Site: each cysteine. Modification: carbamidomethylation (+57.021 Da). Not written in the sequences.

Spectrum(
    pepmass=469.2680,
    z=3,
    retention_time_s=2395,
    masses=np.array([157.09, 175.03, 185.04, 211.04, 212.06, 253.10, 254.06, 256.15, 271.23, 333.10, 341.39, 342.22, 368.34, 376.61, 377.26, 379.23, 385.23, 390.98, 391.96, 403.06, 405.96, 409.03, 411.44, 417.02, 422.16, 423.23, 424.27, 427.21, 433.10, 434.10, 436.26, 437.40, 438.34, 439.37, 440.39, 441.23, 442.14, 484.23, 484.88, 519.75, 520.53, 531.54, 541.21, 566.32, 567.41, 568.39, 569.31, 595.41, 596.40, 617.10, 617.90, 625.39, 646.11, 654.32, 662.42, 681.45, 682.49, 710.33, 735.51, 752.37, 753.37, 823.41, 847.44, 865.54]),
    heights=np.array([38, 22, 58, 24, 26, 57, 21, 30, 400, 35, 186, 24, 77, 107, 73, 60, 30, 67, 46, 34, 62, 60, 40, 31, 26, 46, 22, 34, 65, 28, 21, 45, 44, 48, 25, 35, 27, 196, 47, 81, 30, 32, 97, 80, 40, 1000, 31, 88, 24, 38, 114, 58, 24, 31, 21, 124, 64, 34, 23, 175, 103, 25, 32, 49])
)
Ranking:
#1 (fo)-KNPAPTIDIRPR	70%
#2 K(fo)NPAPTIDIRPR	20%
The peaks do not settle the modification site.
Precursor neutral mass: 1404.782 Da
Interpreted peaks, taking the likeliest candidate: y4 (541.21); y8 2+ (484.23); y9 2+ (519.75); b2 (271.23); b3 (368.34); b4 (439.37); b8 (865.54); y6-H2O 2+ or y6-NH3 2+ (376.61)

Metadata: Organisms in this study: Mus musculus and Rattus norvegicus. Conditions of this sample: material: brain membrane fraction; treatment: affinity purification with anti-GBRA1; method: Orbitrap Elite, CID top10. For digestion, trypsin was used. The fragment scans are low resolution (about ±0.5 m/z).